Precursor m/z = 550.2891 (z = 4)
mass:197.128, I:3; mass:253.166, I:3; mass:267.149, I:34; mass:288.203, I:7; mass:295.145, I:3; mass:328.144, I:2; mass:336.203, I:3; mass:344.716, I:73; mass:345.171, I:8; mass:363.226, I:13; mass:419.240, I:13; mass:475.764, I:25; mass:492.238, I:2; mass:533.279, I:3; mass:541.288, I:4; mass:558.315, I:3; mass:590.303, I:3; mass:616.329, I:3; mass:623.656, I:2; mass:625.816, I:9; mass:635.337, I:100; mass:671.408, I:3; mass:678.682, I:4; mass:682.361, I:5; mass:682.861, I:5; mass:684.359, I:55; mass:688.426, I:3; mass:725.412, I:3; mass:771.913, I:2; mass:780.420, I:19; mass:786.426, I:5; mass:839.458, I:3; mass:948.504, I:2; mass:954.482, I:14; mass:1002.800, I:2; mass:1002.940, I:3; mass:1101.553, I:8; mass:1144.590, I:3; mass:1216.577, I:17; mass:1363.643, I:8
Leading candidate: FFGMRPVLANDFDLRPFR - confident
Mods: none; Formula: C103H152N28O24S; Cleavages seen: 11 of 17; Source protein: Lipoprotein (CT1178, Q8KD76); Position in protein: 203-220; Organism: Chlorobaculum tepidum; Stretches of unproven order: M4-R5, P6-V7, F12-D13, L14-R15, P16-R18
Ions assigned:
419.240,y3
688.426,y5
344.716,y5²⁺
475.764,y7²⁺
533.279,y8²⁺
590.303,y9²⁺
625.816,y10²⁺
682.361,y11²⁺
780.420,y13²⁺
616.329,y15³⁺
635.337,y16³⁺
684.359,y17³⁺
295.145,b2
948.504,b8
558.315,y4-NH3
336.203,y5-NH3²⁺
786.426,y6-NH3
771.913,y13-NH3²⁺
267.149,a2
197.128,int. PV
345.171,int. GMR
492.238,int. FGMR
682.861,y11²⁺+i

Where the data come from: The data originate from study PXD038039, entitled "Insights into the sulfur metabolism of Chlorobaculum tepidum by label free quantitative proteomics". The sample derives from Chlorobaculum tepidum TLS. Conditions of this sample: material: whole cell lysate; time: 40 hours post incubation. Protein cleavage by trypsin. Peptide fragmentation: HCD.